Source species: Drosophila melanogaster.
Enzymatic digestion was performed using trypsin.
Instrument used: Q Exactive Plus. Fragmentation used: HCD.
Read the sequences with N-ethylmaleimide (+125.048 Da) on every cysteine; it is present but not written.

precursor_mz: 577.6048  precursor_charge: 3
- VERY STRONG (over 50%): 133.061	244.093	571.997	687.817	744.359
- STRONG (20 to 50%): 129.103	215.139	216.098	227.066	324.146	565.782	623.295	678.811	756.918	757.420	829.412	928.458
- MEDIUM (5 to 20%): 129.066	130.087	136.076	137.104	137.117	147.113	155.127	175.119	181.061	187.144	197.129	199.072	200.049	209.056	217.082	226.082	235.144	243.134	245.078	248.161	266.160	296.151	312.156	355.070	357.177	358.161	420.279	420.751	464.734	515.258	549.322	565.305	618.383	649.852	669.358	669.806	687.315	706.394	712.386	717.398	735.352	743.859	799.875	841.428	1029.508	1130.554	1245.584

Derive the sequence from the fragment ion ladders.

Precursor neutral mass is 1729.793 Da (m/z 577.6048, charge state 3+).

y series | from C-terminus | start H2O + H+ (19.018):
y1 155.127: +136.109 = K(+8.01)
y3 420.279: +265.152 = a mass that would fit H + K
y4 549.322: +129.043 = E
y5 712.386: +163.064 = Y
y6 841.428: +129.042 = E
y7 928.458: +87.030 = S
y8 1029.508: +101.050 = T
y9 1130.554: +101.046 = T
y10 1245.584: +115.030 = D
Last y ion to MH+: 485.22 = residues left unassigned

b ladder, read from the N-terminal end, beginning with a proton (1.007):
b2 244.093: +243.086 = a mass that would fit D + Q, or E + N, or G + W
b3 357.177: +113.084 = L/I

Between the cleavages of b 357.177 and y 1245.584, by the precursor mass: 129.05 = E

Sequence with mass gaps: [gap 243.086]LEDTTSEYE[gap 265.152]K[+8.0142]. L = Leu or Ile.

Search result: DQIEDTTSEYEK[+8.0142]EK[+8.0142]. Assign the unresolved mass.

DQ weighs 243.086, for the gap of 243.086.
K[+8.0142]E weighs 265.152, for the gap of 265.152.
Calculated mass 1729.787 Da; observed 1729.793 Da.

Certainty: 99%
Labelled peaks:
b2 244.093
y12^2 744.359
y11^2 687.817
y11-H2O^2 678.811
y10^2 623.295
b2-NH3 227.066
a2 216.098
y7 928.458
y9^2 565.782
int(IE-CO) 215.139
y10 1245.584
y5 712.386
y1-H2O 137.117
imm. Y 136.076
b2-H2O 226.082
int(IE) 243.134
y8 1029.508
y1 155.127
y6 841.428
int(DT-H2O) 199.072
y3 420.279
y8^2 515.258
y13-NH3^2 799.875
y9 1130.554
y7^2 464.734
int(IED) 358.161
y4 549.322
int(ED) 245.078
b3 357.177
int(DT) 217.082
y12-H2O^2 735.352
y2-H2O 266.160